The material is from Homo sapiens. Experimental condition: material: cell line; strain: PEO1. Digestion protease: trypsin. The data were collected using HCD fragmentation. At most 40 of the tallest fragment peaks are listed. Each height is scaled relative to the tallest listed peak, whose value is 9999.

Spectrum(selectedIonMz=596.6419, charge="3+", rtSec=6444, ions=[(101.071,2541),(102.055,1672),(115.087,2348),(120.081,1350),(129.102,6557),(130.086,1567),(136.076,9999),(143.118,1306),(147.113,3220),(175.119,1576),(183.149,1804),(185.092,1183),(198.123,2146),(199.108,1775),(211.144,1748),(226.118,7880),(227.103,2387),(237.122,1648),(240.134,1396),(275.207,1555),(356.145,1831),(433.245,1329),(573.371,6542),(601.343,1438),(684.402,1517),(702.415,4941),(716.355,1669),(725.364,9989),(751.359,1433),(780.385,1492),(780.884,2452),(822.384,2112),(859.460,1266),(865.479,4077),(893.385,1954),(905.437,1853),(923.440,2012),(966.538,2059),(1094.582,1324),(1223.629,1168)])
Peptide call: IPQPEEGATYEGIQKK (low, 50%) / LPQPEEGATYEGIQKK (low, 50%)
The I/L forms fit the peaks equally well.
Measured neutral mass: 1786.904 Da
Explained peaks (best match):
147.113,y1 +K
275.207,y2 +K
573.371,y5 +GIQ
702.415,y6 +E
865.479,y7 +Y
433.245,y7 2+
1094.582,y10 +GAT
1223.629,y11 +E
725.364,y13 2+ +PE
211.144,b2 +IP
751.359,b7
923.440,b9 +AT
129.102,y1-H2O
130.086,y1-NH3
684.402,y6-H2O
716.355,y13-H2O 2+
780.385,y14-H2O 2+
780.884,y14-NH3 2+
905.437,b9-H2O
183.149,a2
198.123,internal PQ-CO
199.108,internal PE-CO
226.118,internal PQ
227.103,internal PE
356.145,internal PEE
101.071,Imm-Q
102.055,Imm-E
136.076,Imm-Y